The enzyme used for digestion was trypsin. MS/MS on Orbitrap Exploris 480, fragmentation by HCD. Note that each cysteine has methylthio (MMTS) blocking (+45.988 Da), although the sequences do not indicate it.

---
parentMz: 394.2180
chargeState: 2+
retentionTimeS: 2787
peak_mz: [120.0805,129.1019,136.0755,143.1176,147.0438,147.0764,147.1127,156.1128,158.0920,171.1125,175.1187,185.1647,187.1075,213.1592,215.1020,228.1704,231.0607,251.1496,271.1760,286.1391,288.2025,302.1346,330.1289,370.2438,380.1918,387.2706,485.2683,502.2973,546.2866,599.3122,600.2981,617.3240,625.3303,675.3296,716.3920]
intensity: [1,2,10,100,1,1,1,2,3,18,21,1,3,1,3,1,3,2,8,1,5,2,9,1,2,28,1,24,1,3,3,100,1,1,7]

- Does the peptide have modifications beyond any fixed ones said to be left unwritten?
  No modification to report.

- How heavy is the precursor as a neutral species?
  The m/z less the proton mass (1.00728), all multiplied by 2, is 786.421 Da.

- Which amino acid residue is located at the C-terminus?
  Arginine (R)

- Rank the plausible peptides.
  AVDDVLR
ID confidence: almost certain

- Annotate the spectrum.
  m/z 143.1176: a(2)
m/z 158.0920: y(1)-17
m/z 171.1125: b(2)
m/z 175.1187: y(1)
m/z 185.1647: VL-28 internal
m/z 187.1075: VD-28 internal
m/z 213.1592: VL internal
m/z 215.1020: VD internal
m/z 231.0607: DD internal
m/z 271.1760: y(2)-17
m/z 286.1391: b(3)
m/z 288.2025: y(2)
m/z 330.1289: VDD internal
m/z 370.2438: y(3)-17
m/z 387.2706: y(3)
m/z 485.2683: y(4)-17
m/z 502.2973: y(4)
m/z 599.3122: y(5)-18
m/z 600.2981: y(5)-17
m/z 617.3240: y(5)
m/z 716.3920: y(6)

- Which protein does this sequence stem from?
  Uncharacterized protein (Mp_3g17240, A0AAF6B1R3), residues 106 to 112 (not unique: other genes encoding it, 1).

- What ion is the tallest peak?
  For m/z 617.3240, the assignment is y(5): the last 5 residues (DDVLR), charge 1+.